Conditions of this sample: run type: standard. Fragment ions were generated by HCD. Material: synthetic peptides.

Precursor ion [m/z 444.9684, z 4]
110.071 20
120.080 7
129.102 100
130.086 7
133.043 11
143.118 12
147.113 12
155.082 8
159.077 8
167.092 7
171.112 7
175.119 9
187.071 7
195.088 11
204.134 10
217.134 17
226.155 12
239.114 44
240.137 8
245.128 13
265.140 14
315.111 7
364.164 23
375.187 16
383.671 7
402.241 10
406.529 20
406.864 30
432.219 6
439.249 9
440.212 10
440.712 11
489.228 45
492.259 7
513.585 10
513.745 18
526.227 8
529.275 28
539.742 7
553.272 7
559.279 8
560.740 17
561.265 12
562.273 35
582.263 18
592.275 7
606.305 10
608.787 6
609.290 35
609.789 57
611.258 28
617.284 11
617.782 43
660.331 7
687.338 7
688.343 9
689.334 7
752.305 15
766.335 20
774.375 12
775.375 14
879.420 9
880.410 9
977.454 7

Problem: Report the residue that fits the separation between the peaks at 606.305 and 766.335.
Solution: Delta = 160.030; match: cysteine (C) with carbamidomethylation (residue mass 160.031).

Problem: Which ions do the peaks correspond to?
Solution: 110.071 = imm(H) | 120.080 = imm(F) | 129.102 = y1-H2O | 130.086 = y1-NH3 | 133.043 = imm(C(cam)) | 147.113 = y1 | 204.134 = y2 | 239.114 = b2 | 364.164 = y3 | 375.187 = y9^3 | 383.671 = y6^2 | 440.212 = y7^2 | 440.712 = precursor-NH3^4 | 492.259 = y4 | 513.585 = y13^3 | 513.745 = y8^2 | 526.227 = b5 | 559.279 = y14^3 | 562.273 = y9^2 | 606.305 = y5 | 766.335 = y6 | 879.420 = y7

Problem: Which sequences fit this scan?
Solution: THTGEKPFIC(+57.02)NKC(+57.02)GK
Confidence: secure

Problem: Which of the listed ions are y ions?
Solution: y1, y2, y3, y4, y5, y6, y7, y8, y9, y13 and y14.

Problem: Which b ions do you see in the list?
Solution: b2 and b5.

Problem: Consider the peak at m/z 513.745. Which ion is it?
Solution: m/z 513.745 = y8^2; the last 8 residues (FICNKCGK), charge 2+.

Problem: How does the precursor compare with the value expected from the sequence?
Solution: Theoretical m/z = 444.9685, thus error = -0.1 ppm.